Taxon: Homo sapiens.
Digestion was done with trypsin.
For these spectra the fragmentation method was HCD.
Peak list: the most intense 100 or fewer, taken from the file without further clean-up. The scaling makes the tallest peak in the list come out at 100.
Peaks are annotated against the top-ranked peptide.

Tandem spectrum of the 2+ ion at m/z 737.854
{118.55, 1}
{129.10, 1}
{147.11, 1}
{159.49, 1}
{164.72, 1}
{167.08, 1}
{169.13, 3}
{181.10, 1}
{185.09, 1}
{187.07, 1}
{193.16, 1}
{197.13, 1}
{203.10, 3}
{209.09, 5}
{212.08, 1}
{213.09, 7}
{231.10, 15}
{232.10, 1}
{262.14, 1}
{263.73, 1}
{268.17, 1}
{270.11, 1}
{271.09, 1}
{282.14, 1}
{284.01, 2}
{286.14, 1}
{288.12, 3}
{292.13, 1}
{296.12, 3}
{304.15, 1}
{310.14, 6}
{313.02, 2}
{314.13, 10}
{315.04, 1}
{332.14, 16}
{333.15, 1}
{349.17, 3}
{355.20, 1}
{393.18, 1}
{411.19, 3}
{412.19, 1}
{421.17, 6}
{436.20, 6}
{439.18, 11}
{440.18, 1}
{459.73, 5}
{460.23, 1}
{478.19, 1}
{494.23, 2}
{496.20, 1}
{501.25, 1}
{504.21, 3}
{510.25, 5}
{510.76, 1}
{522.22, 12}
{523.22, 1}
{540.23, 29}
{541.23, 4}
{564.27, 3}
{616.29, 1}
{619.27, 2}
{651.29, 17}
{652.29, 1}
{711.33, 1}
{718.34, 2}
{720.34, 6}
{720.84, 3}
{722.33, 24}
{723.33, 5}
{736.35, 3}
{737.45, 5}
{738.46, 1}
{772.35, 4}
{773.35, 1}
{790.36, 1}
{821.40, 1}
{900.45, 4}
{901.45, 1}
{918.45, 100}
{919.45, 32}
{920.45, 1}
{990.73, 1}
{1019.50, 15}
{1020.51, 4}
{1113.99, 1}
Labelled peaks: 918.45 [y9], 919.45 [y9 iso1], 540.23 [b5-17], 722.33 [y7], 651.29 [y6], 332.14 [y3-17], 231.10 [internal-TE], 1019.50 [y10], 439.18 [b4-17], 213.09 [internal-TE-18], 310.14 [b3-17], 436.20 [y4], 723.33 [y7 iso1], 459.73 [y9(2+)], 510.25 [y10(2+)], 209.09 [b2-17], 1020.51 [y10 iso1], 541.23 [b5-17 iso1], 900.45 [y9-18], 564.27 [y5], 349.17 [y3], 169.13 [internal-PV-28], 203.10 [internal-TE-28], 821.40 [y8], 460.23 [y9(2+) iso1], 510.76 [y10(2+) iso1], 268.17 [internal-PVA], 501.25 [y10-18(2+)], 262.14 [y2], 901.45 [y9-18 iso1], 920.45 [y9 iso2], 616.29 [y12-18(2+)], 440.18 [b4-17 iso1], 197.13 [internal-PV], 652.29 [y6 iso1], 147.11 [y1], 333.15 [y3-17 iso1], 232.10 [internal-TE iso1], 355.20 [internal-PVAS], 129.10 [y1-18]
Candidate sequences: {"QPTETPVASQSSDK": 0.99}
Theoretical neutral mass: 1473.6947 Da
Share of listed intensity explained: 78%
Protein's organism: Homo sapiens
Observed mass: 1473.693 Da
Order taken from the database: Q1-E4